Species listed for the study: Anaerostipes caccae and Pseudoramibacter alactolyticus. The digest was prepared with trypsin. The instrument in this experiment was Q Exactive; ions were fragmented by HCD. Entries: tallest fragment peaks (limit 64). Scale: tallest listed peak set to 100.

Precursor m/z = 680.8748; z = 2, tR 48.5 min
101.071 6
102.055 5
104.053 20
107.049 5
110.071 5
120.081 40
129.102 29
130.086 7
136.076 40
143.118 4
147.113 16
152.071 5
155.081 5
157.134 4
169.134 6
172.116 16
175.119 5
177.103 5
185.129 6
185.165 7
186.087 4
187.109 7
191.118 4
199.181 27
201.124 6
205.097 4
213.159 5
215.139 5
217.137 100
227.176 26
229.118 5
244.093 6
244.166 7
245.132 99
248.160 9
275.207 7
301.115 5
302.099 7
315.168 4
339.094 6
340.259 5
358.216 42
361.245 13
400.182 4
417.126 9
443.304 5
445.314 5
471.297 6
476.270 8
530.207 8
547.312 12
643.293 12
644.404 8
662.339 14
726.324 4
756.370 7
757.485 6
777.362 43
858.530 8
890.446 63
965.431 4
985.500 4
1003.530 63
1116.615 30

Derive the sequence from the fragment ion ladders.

The 2+ precursor ion, m/z 680.8748, has neutral mass 1359.735 Da.

y series, C-terminal end first, starting from the mass of water plus a proton (19.018):
y1 147.113: +128.095 = K
y2 248.160: +101.047 = T
y3 361.245: +113.085 = L/I
y4 476.270: +115.025 = D
y5 547.312: +71.042 = A
y6 662.339: +115.027 = D
y7 777.362: +115.023 = D
y8 890.446: +113.084 = L/I
y9 1003.530: +113.084 = L/I
y10 1116.615: +113.085 = L/I
End of the y ladder to MH+: 244.13 = possibly F + P, or L/I + M (order not shown)

b ladder, starting at 1.007 for a proton, read from the N-terminus:
b2 245.132: +244.125 = possibly F + P, or L/I + M (order not shown)
b3 358.216: +113.084 = L/I
b4 471.297: +113.081 = L/I

Partial sequence: <244.125>LLLDDADLTK. Any L could be I.

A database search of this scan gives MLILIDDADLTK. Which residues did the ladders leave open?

Gap 244.125 -> ML (244.125)
Total: 1359.732 Da calculated, 1359.735 Da from the precursor.

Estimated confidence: 99%
Fragment annotation:
imm. M: 104.053
y1-H2O: 129.102
y1-NH3: 130.086
y1: 147.113
LI-CO internal: 199.181
ID-CO internal: 201.124
LT internal: 215.139
a2: 217.137
LI internal: 227.176
ID internal: 229.118
b2: 245.132
y2: 248.160
DDA internal: 302.099
LIL internal: 340.259
b3: 358.216
y3: 361.245
DDAD internal: 417.126
a4: 443.304
b4: 471.297
y4: 476.270
y5: 547.312
y6: 662.339
y7: 777.362
y8: 890.446
y9: 1003.530
y10: 1116.615